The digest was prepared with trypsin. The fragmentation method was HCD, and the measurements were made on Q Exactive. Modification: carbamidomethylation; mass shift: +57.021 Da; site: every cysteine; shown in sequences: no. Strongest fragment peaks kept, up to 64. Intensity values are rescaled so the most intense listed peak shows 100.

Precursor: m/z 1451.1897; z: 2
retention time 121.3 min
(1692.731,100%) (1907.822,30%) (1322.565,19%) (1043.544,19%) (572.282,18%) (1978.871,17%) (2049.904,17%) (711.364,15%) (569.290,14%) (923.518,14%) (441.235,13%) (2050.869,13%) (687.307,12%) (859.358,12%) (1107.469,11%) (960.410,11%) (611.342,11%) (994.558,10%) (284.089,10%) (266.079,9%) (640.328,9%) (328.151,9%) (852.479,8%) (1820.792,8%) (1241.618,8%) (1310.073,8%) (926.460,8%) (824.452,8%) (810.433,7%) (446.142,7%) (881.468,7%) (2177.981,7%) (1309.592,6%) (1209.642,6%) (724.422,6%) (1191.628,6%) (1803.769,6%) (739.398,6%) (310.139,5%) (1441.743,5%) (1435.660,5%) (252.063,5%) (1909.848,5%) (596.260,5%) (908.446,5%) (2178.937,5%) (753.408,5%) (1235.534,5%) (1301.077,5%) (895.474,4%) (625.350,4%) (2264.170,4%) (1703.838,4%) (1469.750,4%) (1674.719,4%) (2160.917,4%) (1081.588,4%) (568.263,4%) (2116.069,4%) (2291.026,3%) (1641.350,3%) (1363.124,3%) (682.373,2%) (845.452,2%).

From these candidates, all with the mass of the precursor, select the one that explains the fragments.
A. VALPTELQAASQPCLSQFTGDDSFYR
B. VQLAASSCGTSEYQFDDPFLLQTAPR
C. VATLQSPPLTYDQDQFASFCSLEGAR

VALPTELQAASQPCLSQFTGDDSFYR, option A. For the b and y ions, the match counts are 23 for A, 0 for B and 0 for C.

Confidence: high
Peak labels:
y_4: 572.282
y_5: 687.307
y_7: 859.358
y_8: 960.410
y_9: 1107.469
y_10: 1235.534
y_11: 1322.565
y_12: 1435.660
y_14: 1692.731
y_15: 1820.792
y_16: 1907.822
y_17: 1978.871
y_18: 2049.904
y_19: 2177.981
y_20: 2291.026
y_23(2+): 1309.592
b_6: 611.342
b_7: 724.422
b_8: 852.479
b_9: 923.518
b_10: 994.558
b_11: 1081.588
b_12: 1209.642
y_14-H2O: 1674.719
y_15-NH3: 1803.769
y_19-NH3: 2160.917
y_23-NH3(2+): 1301.077
b_12-H2O: 1191.628
int(PTE-H2O): 310.139
int(PTE): 328.151
int(LPTE): 441.235
int(PTELQ): 569.290
int(PTELQA): 640.328